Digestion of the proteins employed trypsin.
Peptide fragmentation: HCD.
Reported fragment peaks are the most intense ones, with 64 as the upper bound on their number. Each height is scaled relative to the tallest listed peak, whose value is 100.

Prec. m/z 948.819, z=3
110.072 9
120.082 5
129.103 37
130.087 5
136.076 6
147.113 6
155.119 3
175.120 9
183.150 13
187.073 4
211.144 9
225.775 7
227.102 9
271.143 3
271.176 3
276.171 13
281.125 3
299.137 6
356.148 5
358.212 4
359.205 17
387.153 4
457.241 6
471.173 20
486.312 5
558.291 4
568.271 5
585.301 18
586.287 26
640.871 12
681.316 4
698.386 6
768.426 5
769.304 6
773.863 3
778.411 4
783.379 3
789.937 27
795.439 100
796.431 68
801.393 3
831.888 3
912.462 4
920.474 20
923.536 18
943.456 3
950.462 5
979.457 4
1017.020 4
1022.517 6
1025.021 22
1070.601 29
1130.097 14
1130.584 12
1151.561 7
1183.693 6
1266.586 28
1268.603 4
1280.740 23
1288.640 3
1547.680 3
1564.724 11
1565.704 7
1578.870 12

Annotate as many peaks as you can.
175.12 y1 +R
359.21 y3 +PS
585.30 y5 +PE
698.39 y6 +L
795.44 y7 +P
923.54 y8 +K
1070.60 y9 +F
1183.69 y10 +I
1280.74 y11 +P
640.87 y11²⁺
1578.87 y14 +PSN
789.94 y14²⁺
1025.02 y18²⁺
1130.10 y20²⁺ +PL
271.18 b3 +KAA
457.24 b5 +GE
586.29 b6 +E
796.43 b8 +PL
1022.52 b10 +PE
1151.56 b11 +E
1266.59 b12 +D
1564.72 b15 +PSN
1130.58 b21²⁺
568.27 b6-H2O
778.41 b8-H2O
1547.68 b15-NH3
773.86 b15-H2O²⁺
558.29 a6
768.43 a8
183.15 int PL-CO
187.07 int GE
211.14 int PL
227.10 int EP
276.17 int FK
281.13 int PSN-H2O
299.14 int PSN
356.15 int EEP
358.21 int PIF
387.15 int AGEE
471.17 int PEED
486.31 int PIFK
681.32 int PLPEED
120.08 imm(F)

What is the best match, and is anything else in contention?
KAAGEEPLPEEDPSNPIFKPLPEPSR
Confidence in the match: 0.99

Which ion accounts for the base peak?
At m/z 795.439: y7, corresponding to the last 7 residues (PLPEPSR), charge 1+.

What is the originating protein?
Eukaryotic translation initiation factor 3 subunit H (CAMPLR22A2D_LOCUS2773, A0A9R1JG22), residues 281 to 306; it is shared, with other genes numbering 6.

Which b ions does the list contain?
b3, b5, b6, b8, b10, b11, b12, b15 and b21.

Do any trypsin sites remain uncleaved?
Missed sites: 1, after K1.